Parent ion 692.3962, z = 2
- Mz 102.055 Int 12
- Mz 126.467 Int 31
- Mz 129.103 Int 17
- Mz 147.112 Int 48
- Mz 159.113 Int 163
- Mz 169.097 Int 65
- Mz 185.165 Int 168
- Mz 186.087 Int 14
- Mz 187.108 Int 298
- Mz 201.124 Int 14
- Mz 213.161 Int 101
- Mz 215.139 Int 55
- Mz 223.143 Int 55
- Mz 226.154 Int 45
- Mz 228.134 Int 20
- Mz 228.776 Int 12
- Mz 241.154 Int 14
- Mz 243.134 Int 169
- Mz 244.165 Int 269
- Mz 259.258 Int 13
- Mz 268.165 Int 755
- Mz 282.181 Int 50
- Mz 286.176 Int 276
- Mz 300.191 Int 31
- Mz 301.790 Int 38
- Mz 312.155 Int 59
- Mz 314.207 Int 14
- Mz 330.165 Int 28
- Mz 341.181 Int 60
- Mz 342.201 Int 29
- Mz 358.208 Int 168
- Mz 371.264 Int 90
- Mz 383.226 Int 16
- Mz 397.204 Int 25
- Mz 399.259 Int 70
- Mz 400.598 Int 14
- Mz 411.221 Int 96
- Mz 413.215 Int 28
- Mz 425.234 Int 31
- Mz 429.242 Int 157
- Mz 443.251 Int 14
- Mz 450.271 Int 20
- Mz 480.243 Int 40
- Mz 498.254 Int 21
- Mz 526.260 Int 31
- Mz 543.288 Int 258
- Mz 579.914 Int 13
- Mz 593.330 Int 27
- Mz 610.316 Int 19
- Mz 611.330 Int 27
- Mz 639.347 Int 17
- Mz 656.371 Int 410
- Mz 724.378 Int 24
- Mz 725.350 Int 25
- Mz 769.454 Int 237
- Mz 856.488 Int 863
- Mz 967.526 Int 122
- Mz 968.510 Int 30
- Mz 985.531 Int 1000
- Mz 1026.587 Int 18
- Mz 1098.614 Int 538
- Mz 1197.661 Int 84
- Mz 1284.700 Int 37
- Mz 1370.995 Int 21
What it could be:
  VSVIESLLNANPK (prob. 99%)
Modified residues: none
Chemical formula: C61H106N16O20
Calculated mass: 1382.7769 Da
Precursor mass error: +0.7 ppm
Bonds covered: 11 of 12
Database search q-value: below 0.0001
From protein: Uncharacterized protein (SMACR_00483, A0A8S8ZWY2)
Observed mass: 1382.778 Da
Order not shown by the fragments: V1-S2
Annotation: 985.531: y9, 856.488: y8, 268.165: b3-H2O, 1098.614: y10, 656.371: y6, 187.108: b2, 286.176: b3, 244.165: y2, 543.288: y5, 769.454: y7, 243.134: internal IE, 358.208: y3, 185.165: internal VI-CO, 159.113: a2, 429.242: y4, 967.526: y9-H2O, 213.161: internal VI, 371.264: a4, 399.259: b4, 169.097: b2-H2O, 341.181: y3-NH3, 312.155: internal IES-H2O, 215.139: internal IE-CO, 282.181: internal SVI-H2O, 147.112: y1, 226.154: y2-H2O, 526.260: y5-NH3, 300.191: internal SVI, 968.510: y9-NH3, 342.201: internal VIE, 330.165: internal IES, 413.215: internal LNAN, 228.134: internal LN, 1026.587: b10, 129.103: y1-H2O, 639.347: y6-NH3, 443.251: internal IESL, 186.087: internal NA, 201.124: internal SL, 314.207: internal SLL, 102.055: immonium E

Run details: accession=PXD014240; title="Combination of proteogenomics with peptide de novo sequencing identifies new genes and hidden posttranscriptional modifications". The material is from Sordaria macrospora. Sample conditions: strain: R19027 (wild type); genotype: wild type; genome: PRJNA391581; material: mycelium; time: 7 days; medium: BMM liquid medium; method: trypsin digestion, pH 8. The protease here was trypsin.